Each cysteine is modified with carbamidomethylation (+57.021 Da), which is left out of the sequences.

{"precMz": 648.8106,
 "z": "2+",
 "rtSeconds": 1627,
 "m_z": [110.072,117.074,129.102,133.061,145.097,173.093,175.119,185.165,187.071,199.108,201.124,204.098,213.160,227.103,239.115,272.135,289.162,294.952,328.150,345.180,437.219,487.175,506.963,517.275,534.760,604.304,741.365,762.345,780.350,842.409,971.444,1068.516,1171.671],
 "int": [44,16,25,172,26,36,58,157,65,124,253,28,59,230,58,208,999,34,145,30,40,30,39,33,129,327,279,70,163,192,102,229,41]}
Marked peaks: 175.119 -> y1, 289.162 -> y2, 517.275 -> y4, 604.304 -> y5, 741.365 -> y6, 842.409 -> y7, 971.444 -> y8, 1068.516 -> y9, 534.760 -> y9 2+, 780.350 -> b7, 272.135 -> y2-NH3, 762.345 -> b7-H2O, 201.124 -> a2, 199.108 -> PE-CO internal, 227.103 -> PE internal, 239.115 -> TH internal, 328.150 -> PET internal, 110.072 -> imm H
Best candidate: DLPETHSLDNR
Confidence in the match: very high, 99%
Elemental formula: C53H85N17O21 | Precursor error: -3.0 ppm | Explained intensity: 82% | Organism: Homo sapiens | Measured neutral mass: 1295.607 Da | Order not fixed by the main ion series: D1-L2, L8-D9

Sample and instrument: In terms of species, the sample is from Homo sapiens. Precursors were fragmented using HCD.